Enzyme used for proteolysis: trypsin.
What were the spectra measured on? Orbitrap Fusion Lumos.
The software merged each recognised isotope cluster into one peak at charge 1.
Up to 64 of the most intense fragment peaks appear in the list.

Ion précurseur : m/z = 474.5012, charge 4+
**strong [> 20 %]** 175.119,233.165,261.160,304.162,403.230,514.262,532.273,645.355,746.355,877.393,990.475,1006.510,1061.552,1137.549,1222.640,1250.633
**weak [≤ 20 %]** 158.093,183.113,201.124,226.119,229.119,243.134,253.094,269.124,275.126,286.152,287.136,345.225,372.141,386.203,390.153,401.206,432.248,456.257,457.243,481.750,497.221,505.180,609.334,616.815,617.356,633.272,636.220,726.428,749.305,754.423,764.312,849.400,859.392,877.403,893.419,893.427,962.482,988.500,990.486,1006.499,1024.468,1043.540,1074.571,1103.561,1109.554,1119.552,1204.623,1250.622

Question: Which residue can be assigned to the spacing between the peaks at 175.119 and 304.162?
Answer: It works out to 129.043, which fits glutamate (E) (residue mass 129.043).

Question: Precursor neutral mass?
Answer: 1893.976 Da, the result of (m/z minus 1.00728) times 4.

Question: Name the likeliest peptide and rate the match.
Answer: IFLKDHHDMLLEVER
Estimated confidence: 99%

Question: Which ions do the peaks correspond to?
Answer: y1 +R at 175.12 | y2 +E at 304.16 | y3 +V at 403.23 | y4 +E at 532.27 | y5 +L at 645.36 | b2 +IF at 261.16 | b6 at 754.42 | b8 +HD at 1006.51 | b9 +M at 1137.55 | b10 +L at 1250.63 | y1-NH3 at 158.09 | y2-H2O at 286.15 | y2-NH3 at 287.14 | y3-NH3 at 386.20 | y4-H2O at 514.26 | b8-H2O at 988.50 | b9-H2O at 1119.55 | b10-H2O^2 at 616.82 | a2 at 233.17 | a6 at 726.43 | a9 at 1109.55 | a10 at 1222.64 | internal-EV-CO at 201.12 | internal-EV at 229.12 | internal-LE at 243.13 | internal-DH at 253.09 | internal-HH at 275.13 | internal-DHH at 390.15 | internal-HDML at 497.22 | internal-DHHD at 505.18

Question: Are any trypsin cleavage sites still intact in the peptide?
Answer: Cleavage was missed after K4, for a total of 1.

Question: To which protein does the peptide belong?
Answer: Unconventional myosin-VIIa (MYO7A, Q13402, Homo sapiens), residues 726 to 740 (other genes whose proteins hold it: 1).

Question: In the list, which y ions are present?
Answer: y1, y2, y3, y4 and y5.

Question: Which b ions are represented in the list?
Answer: b2, b6, b8, b9 and b10.